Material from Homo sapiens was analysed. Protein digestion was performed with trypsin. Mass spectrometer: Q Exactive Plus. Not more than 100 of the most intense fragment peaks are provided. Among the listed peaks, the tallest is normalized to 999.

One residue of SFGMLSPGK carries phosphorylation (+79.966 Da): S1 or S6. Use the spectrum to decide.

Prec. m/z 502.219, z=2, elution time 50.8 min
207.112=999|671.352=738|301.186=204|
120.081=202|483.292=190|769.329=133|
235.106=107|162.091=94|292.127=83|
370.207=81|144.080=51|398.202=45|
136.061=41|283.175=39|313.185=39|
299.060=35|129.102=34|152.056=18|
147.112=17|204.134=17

b2 at 235.106, b3 at 292.127 and y7 at 769.329 can be explained by S6 but not by S1. S6 bears the modification, and the peptide is SFGMLS[+79.9663]PGK.

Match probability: 0.99
Labelled peaks: imm. F 120.081 | y1-H2O 129.102 | y1 147.112 | y2 204.134 | a2 207.112 | b2 235.106 | y3-H2O 283.175 | b3 292.127 | y3 301.186 | y4-H3PO4 370.207 | y5-H3PO4 483.292 | y7-H3PO4 671.352 | y7 769.329